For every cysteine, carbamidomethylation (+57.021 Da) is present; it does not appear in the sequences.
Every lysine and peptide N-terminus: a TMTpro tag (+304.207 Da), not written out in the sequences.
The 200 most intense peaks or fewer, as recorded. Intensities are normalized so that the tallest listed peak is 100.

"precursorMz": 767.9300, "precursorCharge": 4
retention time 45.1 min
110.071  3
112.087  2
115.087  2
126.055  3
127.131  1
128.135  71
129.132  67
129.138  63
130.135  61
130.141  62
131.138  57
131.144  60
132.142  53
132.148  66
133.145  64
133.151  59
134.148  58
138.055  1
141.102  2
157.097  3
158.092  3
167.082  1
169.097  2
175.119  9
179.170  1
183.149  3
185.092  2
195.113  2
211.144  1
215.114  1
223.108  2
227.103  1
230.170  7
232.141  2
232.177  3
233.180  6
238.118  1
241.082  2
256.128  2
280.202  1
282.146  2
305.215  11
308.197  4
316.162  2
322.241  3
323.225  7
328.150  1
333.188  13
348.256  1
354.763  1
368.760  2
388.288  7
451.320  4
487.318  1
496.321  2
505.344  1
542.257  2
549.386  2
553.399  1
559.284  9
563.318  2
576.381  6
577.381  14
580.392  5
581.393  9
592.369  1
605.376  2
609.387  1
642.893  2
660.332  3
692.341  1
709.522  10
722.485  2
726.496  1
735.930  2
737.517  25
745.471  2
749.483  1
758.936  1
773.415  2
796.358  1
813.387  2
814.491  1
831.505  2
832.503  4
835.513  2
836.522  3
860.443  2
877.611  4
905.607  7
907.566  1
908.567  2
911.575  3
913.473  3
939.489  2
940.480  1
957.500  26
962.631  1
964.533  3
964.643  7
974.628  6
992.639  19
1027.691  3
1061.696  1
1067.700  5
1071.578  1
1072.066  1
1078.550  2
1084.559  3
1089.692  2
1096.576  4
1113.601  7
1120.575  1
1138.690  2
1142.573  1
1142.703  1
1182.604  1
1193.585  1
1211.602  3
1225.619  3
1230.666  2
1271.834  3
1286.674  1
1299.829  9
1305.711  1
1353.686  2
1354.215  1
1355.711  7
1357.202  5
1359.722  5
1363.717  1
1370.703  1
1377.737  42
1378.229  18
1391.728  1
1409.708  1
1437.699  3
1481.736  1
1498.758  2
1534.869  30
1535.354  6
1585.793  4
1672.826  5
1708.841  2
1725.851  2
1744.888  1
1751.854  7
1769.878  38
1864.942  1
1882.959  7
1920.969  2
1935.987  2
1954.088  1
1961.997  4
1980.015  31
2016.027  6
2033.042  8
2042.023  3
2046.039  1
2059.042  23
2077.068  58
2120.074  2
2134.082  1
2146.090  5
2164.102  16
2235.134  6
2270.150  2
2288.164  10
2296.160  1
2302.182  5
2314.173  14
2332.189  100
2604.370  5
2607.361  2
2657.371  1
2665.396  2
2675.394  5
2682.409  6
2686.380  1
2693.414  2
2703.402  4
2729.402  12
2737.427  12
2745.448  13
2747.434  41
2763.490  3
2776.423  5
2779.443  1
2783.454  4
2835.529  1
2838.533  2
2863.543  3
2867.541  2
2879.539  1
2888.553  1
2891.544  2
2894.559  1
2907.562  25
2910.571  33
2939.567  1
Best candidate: KPASPPLPSSQQERPSLTPETGR
Probability: 99%
Mods: only the fixed ones
Theoretical neutral mass: 3067.6911 Da
Explained intensity: 71%
Bonds covered: 20 of 22
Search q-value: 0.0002
Order taken from the database: Q12-E13, P19-E20
Peak labels: 175.119 y(1)+ | 232.141 y(2)+ | 333.188 y(3)+ | 559.284 y(5)+ | 660.332 y(6)+ | 773.415 y(7)+ | 860.443 y(8)+ | 957.500 y(9)+ | 1113.601 y(10)+ | 1370.703 y(12)+ | 1498.758 y(13)+ | 1585.793 y(14)+ | 1672.826 y(15)+ | 1769.878 y(16)+ | 1882.959 y(17)+ | 1980.015 y(18)+ | 2077.068 y(19)+ | 2164.102 y(20)+ | 2235.134 y(21)+ | 2332.189 y(22)+ | 737.517 b(1)+ | 905.607 b(3)+ | 992.639 b(4)+ | 1089.692 b(5)+ | 1299.829 b(7)+ | 158.092 y(1)-NH3+ | 215.114 y(2)-NH3+ | 316.162 y(3)-NH3+ | 223.108 y(4)-NH3++ | 542.257 y(5)-NH3+ | 939.489 y(9)-H2O+ | 940.480 y(9)-NH3+ | 1096.576 y(10)-NH3+ | 1225.619 y(11)-NH3+ | 1353.686 y(12)-NH3+ | 1481.736 y(13)-NH3+ | 1751.854 y(16)-H2O+ | 1864.942 y(17)-H2O+ | 1961.997 y(18)-H2O+ | 2059.042 y(19)-H2O+ | 2146.090 y(20)-H2O+ | 2314.173 y(22)-H2O+ | 974.628 b(4)-H2O+ | 709.522 a(1)+ | 877.611 a(3)+ | 964.643 a(4)+ | 1061.696 a(5)+ | 1271.834 a(7)+ | 141.102 int(PA-CO) | 157.097 int(SP-CO) | 167.082 int(SP-H2O) | 169.097 int(PA) | 183.149 int(PL-CO) | 185.092 int(SP) | 195.113 int(PP) | 211.144 int(PL) | 227.103 int(PE) | 238.118 int(PAS-H2O) | 256.128 int(PAS) | 282.146 int(SPP) | 308.197 int(PPL) | 328.150 int(TPE) | 563.318 int(PASPPL) | 112.087 imm R-NH3 | 305.215 intact tag | 127.131 reporter ion | 128.135 reporter ion | 129.132 reporter ion | 129.138 reporter ion | 130.135 reporter ion | 130.141 reporter ion | 131.138 reporter ion | 131.144 reporter ion | 132.142 reporter ion | 132.148 reporter ion | 133.145 reporter ion | 133.151 reporter ion | 134.148 reporter ion

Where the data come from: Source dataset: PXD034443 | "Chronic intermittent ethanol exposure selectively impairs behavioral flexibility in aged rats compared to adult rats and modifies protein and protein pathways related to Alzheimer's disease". Organism of origin: Rattus norvegicus. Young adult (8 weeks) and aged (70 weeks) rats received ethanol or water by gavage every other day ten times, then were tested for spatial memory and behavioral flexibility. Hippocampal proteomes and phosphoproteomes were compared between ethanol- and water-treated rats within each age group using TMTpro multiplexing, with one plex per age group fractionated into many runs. Recorded for this sample: material: hippocampus; time: aged (70 weeks old at start); tmt mix: ethanol gavage and water gavage rats; fraction: 9. Digestion protease: trypsin. Mass spectrometer used: Q Exactive HF.